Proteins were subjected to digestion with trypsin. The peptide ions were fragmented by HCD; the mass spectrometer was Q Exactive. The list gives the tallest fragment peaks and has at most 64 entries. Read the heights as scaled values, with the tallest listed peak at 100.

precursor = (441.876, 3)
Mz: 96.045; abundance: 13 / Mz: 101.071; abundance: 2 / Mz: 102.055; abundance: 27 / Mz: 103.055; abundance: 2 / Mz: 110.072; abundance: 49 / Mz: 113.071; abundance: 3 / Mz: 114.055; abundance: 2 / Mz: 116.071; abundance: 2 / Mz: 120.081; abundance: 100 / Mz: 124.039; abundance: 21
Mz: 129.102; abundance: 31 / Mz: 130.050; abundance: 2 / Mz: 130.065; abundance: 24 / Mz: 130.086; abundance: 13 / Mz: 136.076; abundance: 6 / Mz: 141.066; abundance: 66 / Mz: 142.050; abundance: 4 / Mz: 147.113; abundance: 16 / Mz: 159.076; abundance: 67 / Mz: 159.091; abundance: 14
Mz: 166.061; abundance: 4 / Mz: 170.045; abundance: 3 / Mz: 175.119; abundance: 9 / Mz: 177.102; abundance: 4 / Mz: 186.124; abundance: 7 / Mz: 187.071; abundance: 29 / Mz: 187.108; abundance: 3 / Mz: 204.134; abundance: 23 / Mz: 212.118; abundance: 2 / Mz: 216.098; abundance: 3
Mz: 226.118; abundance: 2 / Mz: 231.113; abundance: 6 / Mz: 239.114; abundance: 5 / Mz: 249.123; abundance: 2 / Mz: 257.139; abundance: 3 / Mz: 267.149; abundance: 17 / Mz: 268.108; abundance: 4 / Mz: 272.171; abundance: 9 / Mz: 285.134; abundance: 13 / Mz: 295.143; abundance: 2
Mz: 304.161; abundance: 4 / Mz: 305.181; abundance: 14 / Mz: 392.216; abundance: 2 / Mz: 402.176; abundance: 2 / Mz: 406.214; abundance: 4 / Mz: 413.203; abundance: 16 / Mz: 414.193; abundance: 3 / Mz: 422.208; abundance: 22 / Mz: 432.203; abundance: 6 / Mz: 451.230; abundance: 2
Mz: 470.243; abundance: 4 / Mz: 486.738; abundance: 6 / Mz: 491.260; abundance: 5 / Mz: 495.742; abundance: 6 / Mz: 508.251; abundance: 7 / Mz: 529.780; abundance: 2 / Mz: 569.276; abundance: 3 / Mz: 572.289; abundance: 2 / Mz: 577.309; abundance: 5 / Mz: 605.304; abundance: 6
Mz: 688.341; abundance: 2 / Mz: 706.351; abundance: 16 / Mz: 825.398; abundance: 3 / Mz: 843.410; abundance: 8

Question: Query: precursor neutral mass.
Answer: M = (m/z − 1.00728) × 3 = 1322.606 Da.

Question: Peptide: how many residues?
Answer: The peptide is 11 residues long.

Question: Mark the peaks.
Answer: 147.11 is y1 +K | 204.13 is y2 +G | 305.18 is y3 +T | 491.26 is y4 +W | 605.30 is y5 +N | 706.35 is y6 +T | 843.41 is y7 +H | 422.21 is y7++ | 495.74 is y8++ +F | 569.28 is y9++ +F | 187.07 is b2 +GE | 129.10 is y1-H2O | 130.09 is y1-NH3 | 186.12 is y2-H2O | 187.11 is y2-NH3 | 688.34 is y6-H2O | 825.40 is y7-H2O | 413.20 is y7-H2O++ | 486.74 is y8-H2O++ | 159.08 is a2 | 216.10 is int TN | 239.11 is int HT | 257.14 is int FH-CO | 267.15 is int FF-CO | 285.13 is int FH | 295.14 is int FF | 402.18 is int TNW | 432.20 is int FFH | 102.06 is imm(E) | 110.07 is imm(H) | 120.08 is imm(F) | 159.09 is imm(W)

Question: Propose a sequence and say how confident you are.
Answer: GEFFHTNWTGK (high)

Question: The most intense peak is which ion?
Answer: m/z 120.081 is imm(F): the immonium ion of phenylalanine.

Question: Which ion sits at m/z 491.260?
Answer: m/z 491.260 represents y4, namely the last 4 residues (WTGK), charge 1+.

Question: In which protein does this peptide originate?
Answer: 6-phosphogluconate dehydrogenase, decarboxylating (gnd, B6ERV5), residues 461 to 471.

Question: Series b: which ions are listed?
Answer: b2.